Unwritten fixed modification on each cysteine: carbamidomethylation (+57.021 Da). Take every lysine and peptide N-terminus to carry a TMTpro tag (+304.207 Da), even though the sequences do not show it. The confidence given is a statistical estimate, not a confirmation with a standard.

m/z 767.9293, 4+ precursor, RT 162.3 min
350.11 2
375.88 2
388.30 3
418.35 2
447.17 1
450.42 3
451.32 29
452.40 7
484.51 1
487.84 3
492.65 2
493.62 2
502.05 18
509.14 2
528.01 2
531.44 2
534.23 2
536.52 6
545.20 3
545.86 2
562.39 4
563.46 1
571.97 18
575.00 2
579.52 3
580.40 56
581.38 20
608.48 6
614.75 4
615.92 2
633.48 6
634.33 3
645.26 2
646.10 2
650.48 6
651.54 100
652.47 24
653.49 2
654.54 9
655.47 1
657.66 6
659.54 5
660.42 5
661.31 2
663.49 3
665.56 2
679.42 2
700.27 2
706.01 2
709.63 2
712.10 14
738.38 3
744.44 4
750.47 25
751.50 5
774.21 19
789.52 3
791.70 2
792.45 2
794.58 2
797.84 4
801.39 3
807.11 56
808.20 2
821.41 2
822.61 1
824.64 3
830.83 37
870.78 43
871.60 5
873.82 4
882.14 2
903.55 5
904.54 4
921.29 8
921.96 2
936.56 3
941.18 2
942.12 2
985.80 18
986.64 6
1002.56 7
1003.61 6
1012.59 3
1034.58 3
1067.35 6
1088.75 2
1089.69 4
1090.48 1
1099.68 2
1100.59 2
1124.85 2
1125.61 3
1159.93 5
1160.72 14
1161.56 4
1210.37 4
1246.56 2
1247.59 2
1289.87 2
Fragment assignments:
418.35 → b1
451.32 → y1
452.40 → y1 M+1
502.05 → b6++
531.44 → b2
562.39 → y2-H2O
563.46 → y2-H2O M+1
580.40 → y2
581.38 → y2 M+1
651.54 → y3
652.47 → y3 M+1
654.54 → b9++
750.47 → y4
751.50 → y4 M+1
789.52 → b4
870.78 → b10++
903.55 → b5
921.29 → b11++
936.56 → y6
985.80 → b12++
1002.56 → b6
1003.61 → b6 M+1
1089.69 → b7
1099.68 → y7
1100.59 → y7 M+1
1160.72 → b8
1161.56 → b8 M+1
Proposed sequence: LLEENVSAFKTEYDAVAEK (confidence 99%)
Mods: only the fixed ones
Elemental formula: C120[13C]21H225N25[15N]6O43
Explained intensity: 55%
Species: Homo sapiens
Observed mass: 3067.688 Da

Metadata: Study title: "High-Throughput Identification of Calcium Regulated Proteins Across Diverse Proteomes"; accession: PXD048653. The sample is from Homo sapiens. Proteome integral solubility alteration (PISA) thermal stability assays were used to find proteins whose thermostability changes with calcium, across human cell lysate, yeast lysate and mouse mitochondria. In these runs, HEK293T lysates treated with EGTA, calcium, magnesium or calcium plus magnesium were heated over a 42-62 °C gradient, and the soluble fractions were TMTpro-multiplexed and fractionated. The sample: strain: HEK293T; material: cell lysate, soluble fraction after heating; treatment: thermal gradient 42-62 °C (PISA); fraction: 3. Proteins were subjected to digestion with trypsin. Fragment spectra were generated by CID and measured on Orbitrap Eclipse. Fragment masses are of low resolution, good to about 0.5 m/z.